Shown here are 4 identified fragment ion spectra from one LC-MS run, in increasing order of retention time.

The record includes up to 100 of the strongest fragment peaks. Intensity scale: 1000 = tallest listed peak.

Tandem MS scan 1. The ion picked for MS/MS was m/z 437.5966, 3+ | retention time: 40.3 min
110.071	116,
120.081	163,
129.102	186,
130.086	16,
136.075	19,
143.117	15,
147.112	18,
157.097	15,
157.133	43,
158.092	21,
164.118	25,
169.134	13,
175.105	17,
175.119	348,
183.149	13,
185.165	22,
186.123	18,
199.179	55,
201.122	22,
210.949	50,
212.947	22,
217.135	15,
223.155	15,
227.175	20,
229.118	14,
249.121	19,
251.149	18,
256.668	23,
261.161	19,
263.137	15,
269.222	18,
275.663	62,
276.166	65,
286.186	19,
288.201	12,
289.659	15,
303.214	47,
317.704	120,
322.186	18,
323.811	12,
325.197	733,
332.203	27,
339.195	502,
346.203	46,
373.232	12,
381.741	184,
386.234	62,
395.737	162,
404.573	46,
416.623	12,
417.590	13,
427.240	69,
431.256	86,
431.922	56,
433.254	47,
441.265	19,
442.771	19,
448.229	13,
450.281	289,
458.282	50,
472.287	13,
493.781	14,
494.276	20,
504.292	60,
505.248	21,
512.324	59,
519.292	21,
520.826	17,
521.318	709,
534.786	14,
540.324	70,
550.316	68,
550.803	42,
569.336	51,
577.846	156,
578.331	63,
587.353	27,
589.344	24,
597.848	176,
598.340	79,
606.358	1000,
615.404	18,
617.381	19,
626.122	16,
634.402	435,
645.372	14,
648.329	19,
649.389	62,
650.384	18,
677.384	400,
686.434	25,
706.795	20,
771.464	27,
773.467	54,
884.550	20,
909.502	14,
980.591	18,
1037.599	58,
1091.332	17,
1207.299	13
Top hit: VGNRLHLAFKR - near certain, 99%
Mods: none
Theoretical neutral mass: 1309.7731 Da
Precursor mass error: -3.9 ppm
Annotated peaks:
606.36,y_10²⁺
521.32,y_4
339.20,b_6²⁺
634.40,y_5
677.38,b_6
175.12,y_1
450.28,y_3
129.10,a_2
597.85,y_10-NH3²⁺
120.08,immonium F
395.74,b_7²⁺
577.85,y_9²⁺
317.70,y_5²⁺
110.07,immonium H
431.26,b_8²⁺
540.32,b_5
427.24,b_4
649.39,a_6
386.23,y_6²⁺
504.29,y_4-NH3
431.92,prec-NH3³⁺
569.34,y_9-NH3²⁺
303.21,y_2
433.25,y_3-NH3
404.57,y_10³⁺
771.46,y_6
158.09,y_1-NH3
884.55,y_7
442.77,y_7²⁺
261.16,y_4²⁺
286.19,y_2-NH3
617.38,y_5-NH3
251.15,int LH
322.19,int HLA
520.83,y_8²⁺
157.10,b_2
223.16,int LH-CO

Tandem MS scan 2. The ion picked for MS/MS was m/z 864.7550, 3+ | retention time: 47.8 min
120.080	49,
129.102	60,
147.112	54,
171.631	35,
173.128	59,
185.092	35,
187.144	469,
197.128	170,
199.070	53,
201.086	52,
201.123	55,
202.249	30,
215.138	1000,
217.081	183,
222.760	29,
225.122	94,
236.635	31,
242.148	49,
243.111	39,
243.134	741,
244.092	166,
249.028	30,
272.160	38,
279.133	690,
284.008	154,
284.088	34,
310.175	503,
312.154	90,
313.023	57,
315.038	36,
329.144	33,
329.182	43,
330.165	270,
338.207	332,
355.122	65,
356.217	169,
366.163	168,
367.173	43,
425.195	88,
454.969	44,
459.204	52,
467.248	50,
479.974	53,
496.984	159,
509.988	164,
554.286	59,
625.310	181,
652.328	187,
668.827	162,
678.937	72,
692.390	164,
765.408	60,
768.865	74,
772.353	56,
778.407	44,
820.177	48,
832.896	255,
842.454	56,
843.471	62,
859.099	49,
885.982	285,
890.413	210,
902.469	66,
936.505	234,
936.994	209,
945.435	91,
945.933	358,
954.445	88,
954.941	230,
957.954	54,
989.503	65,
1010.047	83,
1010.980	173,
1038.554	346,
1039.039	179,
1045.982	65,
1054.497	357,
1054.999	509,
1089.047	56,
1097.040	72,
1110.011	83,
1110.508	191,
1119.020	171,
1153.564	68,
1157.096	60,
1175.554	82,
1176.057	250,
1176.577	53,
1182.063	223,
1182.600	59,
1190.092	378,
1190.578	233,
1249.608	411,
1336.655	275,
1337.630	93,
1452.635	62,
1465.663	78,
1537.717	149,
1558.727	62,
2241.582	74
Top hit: EILESLQDGAAESPYSHLGGIDYK - near certain, 99%
Mods: none
Theoretical neutral mass: 2591.2391 Da
Precursor mass error: +1.6 ppm
From protein: Ras-related protein Rab-40A (RAB40A, Q8WXH6)
Annotated peaks:
215.14,a_2
243.13,b_2
1055.00,y_20²⁺ M+1
310.18,y_2
1249.61,y_11
945.93,y_18-NH3²⁺
1054.50,y_20²⁺
338.21,b_3-H2O
1336.66,y_12
330.17,int LES
832.90,y_16²⁺
890.41,y_17²⁺
1110.51,y_21-NH3²⁺
652.33,y_6
217.08,int ES
625.31,y_11²⁺
1010.98,y_19²⁺
1119.02,y_21²⁺
356.22,b_3
244.09,int QD
668.83,y_12²⁺
225.12,b_2-H2O
945.44,y_18-H2O²⁺
312.15,int LES-H2O
425.20,y_3
954.45,y_18²⁺
1110.01,y_21-H2O²⁺
1175.55,y_22²⁺
768.87,y_14²⁺
902.47,y_8
989.50,y_9
1045.98,y_20-NH3²⁺
765.41,y_7
129.10,y_1-H2O
554.29,b_5-H2O
173.13,int SL-CO
201.12,int SL
147.11,y_1
199.07,int ES-H2O
201.09,int AE
467.25,b_4-H2O
242.15,int LQ
329.18,int SLQ
185.09,int SP
329.14,int GAAE

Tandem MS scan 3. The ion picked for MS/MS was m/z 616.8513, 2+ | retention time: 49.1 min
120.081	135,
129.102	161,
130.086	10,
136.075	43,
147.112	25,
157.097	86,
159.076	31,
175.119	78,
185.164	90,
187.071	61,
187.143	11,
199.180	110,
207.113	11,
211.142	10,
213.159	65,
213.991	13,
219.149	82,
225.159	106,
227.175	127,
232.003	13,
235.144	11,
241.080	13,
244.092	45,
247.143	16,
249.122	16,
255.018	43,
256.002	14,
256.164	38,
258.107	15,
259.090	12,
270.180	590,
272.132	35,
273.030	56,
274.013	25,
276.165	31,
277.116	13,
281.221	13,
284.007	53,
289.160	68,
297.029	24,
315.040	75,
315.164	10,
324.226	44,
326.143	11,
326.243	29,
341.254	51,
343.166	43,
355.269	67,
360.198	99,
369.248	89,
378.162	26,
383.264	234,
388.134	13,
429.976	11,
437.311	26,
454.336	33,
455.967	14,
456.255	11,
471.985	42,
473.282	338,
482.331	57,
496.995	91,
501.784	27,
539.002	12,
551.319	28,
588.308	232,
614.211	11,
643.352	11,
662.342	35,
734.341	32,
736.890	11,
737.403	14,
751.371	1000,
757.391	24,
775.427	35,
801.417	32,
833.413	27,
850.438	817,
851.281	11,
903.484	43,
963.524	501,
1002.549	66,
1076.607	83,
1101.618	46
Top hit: GVILVYDIANR - near certain, 99%
Mods: none
Theoretical neutral mass: 1231.6925 Da
Precursor mass error: -3.6 ppm
Annotated peaks:
751.37,y_6
850.44,y_7
270.18,b_3
963.52,y_8
473.28,y_4
383.26,b_4
588.31,y_5
129.10,a_2
227.18,int IL
199.18,int IL-CO
360.20,y_3
185.16,int VI-CO
157.10,b_2
1076.61,y_9
175.12,y_1
289.16,y_2
355.27,a_4
213.16,int VI
482.33,b_5
136.08,immonium Y
272.13,y_2-NH3
454.34,a_5
734.34,y_6-NH3
326.24,int VIL
833.41,y_7-NH3
378.16,int VYD
456.26,y_4-NH3

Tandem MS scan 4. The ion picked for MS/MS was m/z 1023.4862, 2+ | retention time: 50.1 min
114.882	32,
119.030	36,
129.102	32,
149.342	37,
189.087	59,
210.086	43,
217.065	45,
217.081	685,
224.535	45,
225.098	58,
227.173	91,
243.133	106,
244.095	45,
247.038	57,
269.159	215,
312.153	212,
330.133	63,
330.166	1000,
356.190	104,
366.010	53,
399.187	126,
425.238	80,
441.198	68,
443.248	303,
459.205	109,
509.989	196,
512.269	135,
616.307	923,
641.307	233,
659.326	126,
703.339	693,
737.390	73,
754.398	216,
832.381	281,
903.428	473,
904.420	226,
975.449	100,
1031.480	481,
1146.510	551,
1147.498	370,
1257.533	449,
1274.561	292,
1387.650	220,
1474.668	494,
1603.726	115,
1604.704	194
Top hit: SEILESLQDGAAESPYSHL - near certain, 99%
Mods: none
Theoretical neutral mass: 2044.9589 Da
Precursor mass error: -0.5 ppm
From protein: Ras-related protein Rab-40A (RAB40A, Q8WXH6)
Annotated peaks:
330.17,b_3
616.31,y_5
703.34,y_6
217.08,b_2
1146.51,y_11
1474.67,y_14
1031.48,y_10
903.43,y_8
1257.53,y_12-NH3
443.25,b_4
1274.56,y_12
832.38,y_7
641.31,b_6-H2O
1387.65,y_13
754.40,b_7-H2O
269.16,y_2
312.15,b_3-H2O
659.33,b_6
1603.73,y_15
243.13,int EI
356.19,y_3
227.17,int IL
425.24,b_4-H2O
189.09,a_2
225.10,int SH

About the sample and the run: The sample analysed here came from Homo sapiens. Ions fragmented via HCD.